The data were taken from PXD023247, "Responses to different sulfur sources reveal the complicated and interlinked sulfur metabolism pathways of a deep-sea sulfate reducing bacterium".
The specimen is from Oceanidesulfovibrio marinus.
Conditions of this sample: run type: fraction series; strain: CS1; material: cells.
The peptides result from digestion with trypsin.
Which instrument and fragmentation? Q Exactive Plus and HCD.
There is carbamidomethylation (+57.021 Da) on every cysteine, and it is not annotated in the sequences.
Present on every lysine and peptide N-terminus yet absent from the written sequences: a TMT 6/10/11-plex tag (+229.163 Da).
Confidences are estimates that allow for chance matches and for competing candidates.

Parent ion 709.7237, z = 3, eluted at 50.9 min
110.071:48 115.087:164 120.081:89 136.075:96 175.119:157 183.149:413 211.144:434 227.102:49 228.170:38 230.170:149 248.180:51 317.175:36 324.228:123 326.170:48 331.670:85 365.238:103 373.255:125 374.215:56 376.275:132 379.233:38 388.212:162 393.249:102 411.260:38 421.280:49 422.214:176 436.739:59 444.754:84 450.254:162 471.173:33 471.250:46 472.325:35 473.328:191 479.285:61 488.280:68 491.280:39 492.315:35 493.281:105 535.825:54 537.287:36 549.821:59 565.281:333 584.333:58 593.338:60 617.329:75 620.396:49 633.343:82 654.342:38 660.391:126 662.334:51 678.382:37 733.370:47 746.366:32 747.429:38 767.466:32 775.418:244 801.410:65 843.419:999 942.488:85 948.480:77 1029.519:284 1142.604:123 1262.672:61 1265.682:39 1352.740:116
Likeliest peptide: DGYPLPLLSVPEEDVVR
How sure: confident, 99%
Molecular formula: C94[13C]4H156N21[15N]O30
Calculated mass: 2126.1462 Da
Precursor error: +1.4 ppm
Explained intensity: 60%
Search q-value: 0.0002
Source protein: Phenylacetate-coenzyme A ligase (DQK91_03350, A0A6P1ZJE3)
Peak annotations: y(1) at 175.119; y(3) at 373.255; y(4) at 488.280; y(5) at 617.329; y(6) at 746.366; y(7) at 843.419; y(7)^2 at 422.214; y(8) at 942.488; y(9) at 1029.519; y(10) at 1142.604; y(12) at 1352.740; b(3) at 565.281; b(4) at 662.334; b(5) at 775.418; a(3) at 537.287; int. PL-CO at 183.149; int. PL at 211.144; int. PE at 227.102; int. LPL at 324.228; int. VPE at 326.170; int. PLLS at 411.260; int. PLPL at 421.280; int. PEED at 471.173; imm(Y) at 136.075; tag ion at 230.170